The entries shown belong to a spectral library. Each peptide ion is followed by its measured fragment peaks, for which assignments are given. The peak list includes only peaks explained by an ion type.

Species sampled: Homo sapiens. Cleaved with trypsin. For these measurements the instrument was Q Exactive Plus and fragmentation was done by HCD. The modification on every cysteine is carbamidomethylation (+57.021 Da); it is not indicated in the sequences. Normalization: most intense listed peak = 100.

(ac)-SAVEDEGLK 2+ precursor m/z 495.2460
  72.081(57%) = immonium V
  84.045(17%) = immonium E-H2O
  84.081(36%) = immonium K-NH3
  86.097(100%) = immonium L/I
  88.040(4%) = immonium D
  102.055(24%) = a1
  129.102(47%) = y1-H2O
  130.050(4%) = b1
  130.086(14%) = y1-NH3
  143.118(10%) = int. AV-CO
  147.113(26%) = y1
  171.113(8%) = int. AV
  173.092(16%) = a2
  183.076(21%) = b2-H2O
  201.087(15%) = b2
  201.123(14%) = int. VE-CO
  229.117(5%) = int. VE
  317.218(4%) = y3
  446.261(4%) = y4
  561.288(9%) = y5
  690.327(14%) = y6
  789.400(21%) = y7
Match probability: 0.85